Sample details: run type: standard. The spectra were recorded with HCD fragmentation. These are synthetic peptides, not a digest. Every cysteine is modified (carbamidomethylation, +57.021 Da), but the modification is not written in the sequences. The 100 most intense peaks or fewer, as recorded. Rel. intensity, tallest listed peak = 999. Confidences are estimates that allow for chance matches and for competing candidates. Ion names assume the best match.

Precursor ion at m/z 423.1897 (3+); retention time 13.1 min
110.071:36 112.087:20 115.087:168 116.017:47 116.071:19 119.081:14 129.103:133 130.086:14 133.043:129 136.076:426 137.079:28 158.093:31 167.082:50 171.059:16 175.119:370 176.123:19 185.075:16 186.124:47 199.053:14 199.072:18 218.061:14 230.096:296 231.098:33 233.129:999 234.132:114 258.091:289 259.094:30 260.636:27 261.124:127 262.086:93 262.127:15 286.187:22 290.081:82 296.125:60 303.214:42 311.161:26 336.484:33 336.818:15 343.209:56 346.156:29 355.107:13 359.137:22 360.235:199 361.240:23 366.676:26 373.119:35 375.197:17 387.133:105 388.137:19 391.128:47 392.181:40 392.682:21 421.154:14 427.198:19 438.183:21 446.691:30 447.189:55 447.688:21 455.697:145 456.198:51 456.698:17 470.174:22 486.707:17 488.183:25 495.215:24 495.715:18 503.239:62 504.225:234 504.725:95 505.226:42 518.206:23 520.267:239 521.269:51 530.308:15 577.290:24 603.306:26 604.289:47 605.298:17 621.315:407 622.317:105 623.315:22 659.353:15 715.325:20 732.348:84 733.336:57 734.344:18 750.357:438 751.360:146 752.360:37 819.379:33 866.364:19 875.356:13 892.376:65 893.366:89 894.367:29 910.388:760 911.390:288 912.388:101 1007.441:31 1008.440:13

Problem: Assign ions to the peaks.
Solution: 175.119 -> y1, 303.214 -> y2, 360.235 -> y3, 520.267 -> y4, 260.636 -> y4++, 621.315 -> y5, 311.161 -> y5++, 750.357 -> y6, 910.388 -> y7, 455.697 -> y7++, 1007.441 -> y8, 504.225 -> y8++, 336.484 -> y8+++, 261.124 -> b2, 518.206 -> b4, 158.093 -> y1-NH3, 286.187 -> y2-NH3, 343.209 -> y3-NH3, 503.239 -> y4-NH3, 603.306 -> y5-H2O, 604.289 -> y5-NH3, 732.348 -> y6-H2O, 733.336 -> y6-NH3, 366.676 -> y6-H2O++, 892.376 -> y7-H2O, 893.366 -> y7-NH3, 446.691 -> y7-H2O++, 447.189 -> y7-NH3++, 495.215 -> y8-H2O++, 233.129 -> a2, 186.124 -> internal GK, 218.061 -> internal CG, 230.096 -> internal PC-CO, 231.098 -> internal ET, 258.091 -> internal PC, 262.086 -> internal TC, 290.081 -> internal CE, 346.156 -> internal CGK, 373.119 -> internal CET-H2O, 387.133 -> internal PCE, 391.128 -> internal CET, 421.154 -> internal YPC, 488.183 -> internal PCET, 112.087 -> immonium R-NH3, 133.043 -> immonium C(cam), 136.076 -> immonium Y, 137.079 -> immonium Y isotope, 176.123 -> y1 isotope, 234.132 -> a2 isotope, 259.094 -> internal PC isotope, 262.127 -> b2 isotope, 336.818 -> y8+++ isotope, 361.240 -> y3 isotope, 388.137 -> internal PCE isotope, 447.688 -> y7-NH3++ isotope, 456.198 -> y7++ isotope, 456.698 -> y7++ 2nd isotope, 495.715 -> y8-H2O++ isotope, 504.725 -> y8++ isotope, 505.226 -> y8++ 2nd isotope, 521.269 -> y4 isotope, 605.298 -> y5-NH3 isotope, 622.317 -> y5 isotope, 623.315 -> y5 2nd isotope, 734.344 -> y6-NH3 isotope, 751.360 -> y6 isotope, 752.360 -> y6 2nd isotope, 894.367 -> y7-NH3 isotope, 911.390 -> y7 isotope, 912.388 -> y7 2nd isotope, 1008.440 -> y8 isotope

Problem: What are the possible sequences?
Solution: PYPCETCGKR 0.99